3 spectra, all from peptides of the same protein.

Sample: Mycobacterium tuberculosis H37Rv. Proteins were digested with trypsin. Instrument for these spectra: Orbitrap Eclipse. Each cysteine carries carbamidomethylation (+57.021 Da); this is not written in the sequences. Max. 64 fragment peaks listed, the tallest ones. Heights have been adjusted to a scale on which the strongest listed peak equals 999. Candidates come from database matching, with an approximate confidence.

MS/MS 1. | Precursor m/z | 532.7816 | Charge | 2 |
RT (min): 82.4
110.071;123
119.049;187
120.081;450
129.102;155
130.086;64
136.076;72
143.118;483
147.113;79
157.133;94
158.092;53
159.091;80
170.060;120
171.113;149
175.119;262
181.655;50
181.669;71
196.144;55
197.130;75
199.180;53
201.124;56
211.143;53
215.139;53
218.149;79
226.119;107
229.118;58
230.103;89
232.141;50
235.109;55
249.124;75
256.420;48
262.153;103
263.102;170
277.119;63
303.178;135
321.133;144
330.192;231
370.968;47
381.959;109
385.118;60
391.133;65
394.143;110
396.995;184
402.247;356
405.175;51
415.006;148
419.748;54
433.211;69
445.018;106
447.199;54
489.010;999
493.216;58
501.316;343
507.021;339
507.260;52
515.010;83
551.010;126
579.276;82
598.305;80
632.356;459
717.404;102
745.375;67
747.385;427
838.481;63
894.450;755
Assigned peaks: 120.08 (imm F); 143.12 (a2+); 158.09 (y1-NH3+); 171.11 (b2+); 175.12 (y1+); 232.14 (y2+); 235.11 (int(FD-CO)); 263.10 (int(FD)); 303.18 (y3+); 394.14 (int(FDM)); 402.25 (y4+); 433.21 (b4+); 493.22 (int(VFDM)); 501.32 (y5+); 632.36 (y6+); 747.39 (y7+); 894.45 (y8+)
Plausible peptides:
#1 AVFDMVVAGR: secure

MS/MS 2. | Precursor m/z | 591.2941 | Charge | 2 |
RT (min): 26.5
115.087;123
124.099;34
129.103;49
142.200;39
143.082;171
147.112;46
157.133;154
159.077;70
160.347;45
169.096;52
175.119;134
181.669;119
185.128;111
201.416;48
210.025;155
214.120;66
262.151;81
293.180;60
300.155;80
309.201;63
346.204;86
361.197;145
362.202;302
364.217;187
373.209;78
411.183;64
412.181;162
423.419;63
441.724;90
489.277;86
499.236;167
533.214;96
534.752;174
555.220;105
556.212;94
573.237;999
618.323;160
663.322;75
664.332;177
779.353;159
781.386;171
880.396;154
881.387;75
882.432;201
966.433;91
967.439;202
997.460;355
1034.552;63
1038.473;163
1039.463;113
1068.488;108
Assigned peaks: 129.10 (y1-H2O+); 147.11 (y1+); 157.13 (a2+); 185.13 (b2+); 300.16 (b3+); 441.72 (y7++); 489.28 (y4+); 499.24 (y8++); 534.75 (y9++); 618.32 (y5+); 781.39 (y6+); 882.43 (y7+); 997.46 (y8+); 1068.49 (y9+)
Plausible peptides:
#1 LADTYEGREK: secure

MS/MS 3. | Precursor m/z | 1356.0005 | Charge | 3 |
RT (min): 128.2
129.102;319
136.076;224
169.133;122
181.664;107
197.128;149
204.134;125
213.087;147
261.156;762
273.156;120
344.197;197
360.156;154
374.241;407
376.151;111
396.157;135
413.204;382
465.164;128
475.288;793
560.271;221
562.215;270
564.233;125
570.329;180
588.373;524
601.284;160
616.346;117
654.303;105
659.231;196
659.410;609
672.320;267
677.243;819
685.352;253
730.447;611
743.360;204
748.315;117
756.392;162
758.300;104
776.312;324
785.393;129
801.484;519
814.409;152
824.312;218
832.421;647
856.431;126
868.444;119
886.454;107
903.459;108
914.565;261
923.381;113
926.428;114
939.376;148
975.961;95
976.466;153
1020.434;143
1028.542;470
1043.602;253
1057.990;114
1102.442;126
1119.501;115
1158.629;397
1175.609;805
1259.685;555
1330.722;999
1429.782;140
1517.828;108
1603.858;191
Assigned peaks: 129.10 (y1-H2O+); 136.08 (imm Y); 169.13 (int(PV-CO)); 197.13 (int(PV)); 204.13 (y2+); 213.09 (int(PD)); 261.16 (y3+); 273.16 (b3+); 344.20 (int(FPV)); 360.16 (int(DFP)); 374.24 (y4+); 376.15 (int(PDY)); 413.20 (int(PTVD)); 465.16 (int(DYGE)); 475.29 (y5+); 560.27 (int(PTVDF)); 562.22 (int(PDYGE)); 570.33 (b6+); 588.37 (y6+); 659.41 (y7+); 677.24 (int(PDYGED)); 685.35 (b7+); 730.45 (y8+); 801.48 (y9+); 814.41 (b8-H2O+); 832.42 (b8+); 914.57 (y10+); 926.43 (b17++); 975.96 (b18++); 976.47 (b18++ isotope); 1028.54 (b10+); 1043.60 (y11+); 1158.63 (y12+); 1175.61 (b11+); 1259.69 (y13+); 1330.72 (y14+); 1429.78 (y15+); 1603.86 (y17+)
Plausible peptides:
#1 SGKPTVDFPVFPDYGEDVYYSVSSVATDELAAALTIGGK: secure

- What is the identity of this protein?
  Polyribonucleotide nucleotidyltransferase (pnp, P9WI57).

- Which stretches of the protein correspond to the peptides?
  AVFDMVVAGR (185-194), SGKPTVDFPVFPDYGEDVYYSVSSVATDELAAALTIGGK (257-295), LADTYEGREK (313-322).

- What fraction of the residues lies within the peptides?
  Out of 752 residues, 59; that is 8%.